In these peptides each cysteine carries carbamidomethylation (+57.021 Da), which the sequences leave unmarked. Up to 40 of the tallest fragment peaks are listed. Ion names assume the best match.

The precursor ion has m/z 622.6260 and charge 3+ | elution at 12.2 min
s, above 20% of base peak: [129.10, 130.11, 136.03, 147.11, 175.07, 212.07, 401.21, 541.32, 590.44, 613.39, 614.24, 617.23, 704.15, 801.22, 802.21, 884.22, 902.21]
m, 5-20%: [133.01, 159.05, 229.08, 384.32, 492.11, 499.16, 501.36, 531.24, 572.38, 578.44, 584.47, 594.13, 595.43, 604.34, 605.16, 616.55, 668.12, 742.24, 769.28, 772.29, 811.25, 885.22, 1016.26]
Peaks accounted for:
136.03  immonium Y
175.07  y1
384.32  b4
401.21  y6++
499.16  b5
541.32  y4
616.55  parent-H2O+++
704.15  y5
742.24  b7
801.22  y6
802.21  y6 isotope
884.22  b8-H2O
885.22  b8-H2O isotope
902.21  b8
Assignment: KGVVDENCYPYTQHR (confidence 0.99)
Formula: C80H120N24O26S
Error: +1.9 ppm
Backbone bonds with an ion: 8 of 14
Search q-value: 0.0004
Protein: RE01730p (Swim, Q7JWQ7)
Protein positions: 268-282
Organism: Drosophila melanogaster
Order not shown by the fragments: K1-V4, E6-N7, T12-H14

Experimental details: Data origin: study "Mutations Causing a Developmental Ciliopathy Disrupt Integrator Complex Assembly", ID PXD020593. The study covers Drosophila melanogaster and Homo sapiens. Experimental condition: strain: S2. Digest: trypsin. Spectra from Orbitrap Fusion. MS2 resolution: low (0.5 m/z tolerance).